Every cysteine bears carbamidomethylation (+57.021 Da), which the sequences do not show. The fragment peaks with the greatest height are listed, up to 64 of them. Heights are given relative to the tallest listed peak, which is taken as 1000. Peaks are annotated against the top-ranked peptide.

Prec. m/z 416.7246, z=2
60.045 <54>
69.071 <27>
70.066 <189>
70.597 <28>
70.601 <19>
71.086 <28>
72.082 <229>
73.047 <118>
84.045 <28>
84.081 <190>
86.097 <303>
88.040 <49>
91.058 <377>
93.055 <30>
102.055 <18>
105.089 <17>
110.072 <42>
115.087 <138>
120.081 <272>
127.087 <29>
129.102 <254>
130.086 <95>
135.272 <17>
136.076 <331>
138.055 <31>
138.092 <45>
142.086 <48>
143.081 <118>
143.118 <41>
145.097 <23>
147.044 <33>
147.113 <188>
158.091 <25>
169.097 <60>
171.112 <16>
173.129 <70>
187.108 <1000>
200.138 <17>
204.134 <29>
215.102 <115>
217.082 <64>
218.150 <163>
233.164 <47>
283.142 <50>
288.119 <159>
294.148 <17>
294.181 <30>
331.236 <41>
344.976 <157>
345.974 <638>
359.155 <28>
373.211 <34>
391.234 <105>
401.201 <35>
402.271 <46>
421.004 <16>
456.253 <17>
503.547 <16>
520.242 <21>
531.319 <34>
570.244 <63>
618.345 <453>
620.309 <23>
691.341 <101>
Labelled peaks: imm S at 60.045 | imm V at 72.082 | imm E-H2O at 84.045 | imm K-NH3 at 84.081 | imm L/I at 86.097 | a1 at 88.040 | imm E at 102.055 | y1-H2O at 129.102 | y1-NH3 at 130.086 | y1 at 147.113 | a2 at 187.108 | y2-H2O at 200.138 | b2 at 215.102 | y2 at 218.150 | int SEA at 288.119 | y3 at 331.236 | int SEAI at 401.201 | y4 at 402.271 | y5 at 531.319 | y6 at 618.345
Leading candidate: DVSEAIAK (confident, 99%)
Chemical formula: C35H61N9O14; Calculated mass: 831.4338 Da; Mass error: +1.0 ppm; Bonds covered: 6 of 7; Source protein: Small ribosomal subunit protein uS5 (rpsE, A0A1J7BX65); Observed mass: 831.435 Da; Stretches of unproven order: D1-V2

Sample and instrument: Sample species: Flavobacterium johnsoniae. Sample conditions: strain: CJ1827 (streptomycin-resistant derivative of ATCC 17061); material: cell lysate; medium: Casitone Yeast Extract (CYE); extract: anti-GFP co-immunoprecipitation after DSSO cross-linking. Proteins were digested with trypsin. The measurements were made on Q Exactive Plus. Note that fragments of known charge are reported as if singly charged.